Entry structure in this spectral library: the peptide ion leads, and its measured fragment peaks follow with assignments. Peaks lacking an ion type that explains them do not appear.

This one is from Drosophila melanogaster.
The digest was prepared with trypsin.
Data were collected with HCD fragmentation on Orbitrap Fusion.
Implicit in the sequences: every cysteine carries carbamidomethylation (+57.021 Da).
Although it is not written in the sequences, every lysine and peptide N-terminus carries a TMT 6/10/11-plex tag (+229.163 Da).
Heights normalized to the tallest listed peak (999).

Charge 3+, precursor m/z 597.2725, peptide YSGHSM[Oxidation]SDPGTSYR
  110.07;648 immonium H
  136.08;50 immonium Y
  155.08;97 PG internal
  158.09;79 y1-NH3
  175.12;114 y1
  230.17;171 intact tag
  235.07;52 SM[Oxidation] internal
  238.12;68 PGT-H2O internal
  246.11;56 GTS internal
  256.13;58 PGT internal
  337.68;262 b4²⁺
  338.18;58 y2
  365.24;51 a1
  372.19;133 b5-H2O²⁺
  381.19;119 b5²⁺
  425.21;59 y3
  445.71;66 b6-H2O²⁺
  454.71;52 b6²⁺
  480.27;89 b2
  509.29;60 a3
  537.29;445 b3
  583.28;91 y5
  646.35;152 a4
  663.31;76 y6-NH3
  674.35;86 b4
  680.33;999 y6
  882.40;49 y8
  965.43;44 y9-CH4SO
Confidence: very strong, 99%

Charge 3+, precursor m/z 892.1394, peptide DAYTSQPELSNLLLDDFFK
  120.08;91 immonium F
  136.08;62 immonium Y
  199.11;185 PE-CO internal
  201.12;41 LS internal
  202.08;89 SN internal
  216.10;42 SQ internal
  227.10;433 PE internal
  230.17;188 intact tag
  315.17;119 LSN internal
  340.19;143 PEL internal
  345.20;39 b1
  376.28;313 y1
  388.24;28 a2
  416.23;114 b2
  427.22;47 PELS internal
  428.25;39 LSNL internal
  523.34;247 y2
  541.26;37 PELSN internal
  579.30;186 b3
  654.34;87 PELSNL internal
  662.33;81 b4-H2O
  670.41;278 y3
  680.34;240 b4
  749.36;127 b5-H2O
  767.38;294 b5
  767.43;37 y4-H2O
  785.44;209 y4
  867.44;214 a6
  877.42;280 b6-H2O
  882.45;40 y5-H2O
  895.44;999 b6
  900.47;348 y5
  1013.55;337 y6
  1093.53;47 a8
  1121.53;222 b8
  1126.63;158 y7
  1234.61;52 b9
  1239.71;37 y8
  1303.63;29 b10-H2O
  1435.69;55 b11
Confidence: very strong, 99%

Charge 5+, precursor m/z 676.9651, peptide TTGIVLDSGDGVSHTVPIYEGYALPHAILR
  110.07;101 immonium H
  136.08;667 immonium Y
  175.12;92 y1
  183.15;209 PI-CO internal
  193.10;37 GY-CO internal
  201.12;42 TV internal
  207.12;33 PH-CO internal
  211.14;113 PI internal
  221.09;45 GY internal
  225.10;37 SH internal
  229.12;72 LD internal
  230.17;31 intact tag
  235.12;121 PH internal
  265.12;46 YE-CO internal
  288.20;29 y2
  292.13;56 GYA internal
  293.11;78 YE internal
  305.19;113 y5²⁺
  306.16;35 PHA internal
  328.19;31 VLD internal
  331.22;37 b1
  332.12;29 YEG-H2O internal
  350.13;103 YEG internal
  353.72;156 y6²⁺
  374.21;41 PIY internal
  401.29;39 y3
  419.24;45 ALPH internal
  432.26;40 b2
  472.32;113 y4
  489.29;514 b3
  503.25;30 PIYE internal
  574.38;280 a4
  602.37;999 b4
  609.38;86 y5
  673.44;58 a5
  689.41;44 y6-NH3
  701.44;588 b5
  706.43;825 y6
  814.52;35 b6
  819.52;163 y7
  890.56;210 y8
  929.55;34 b7
  1053.62;64 y9
  1110.64;189 y10
  1239.68;107 y11
  1402.74;87 y12
  1612.88;43 y14
  1613.89;51 y14+i
Confidence: very strong, 99%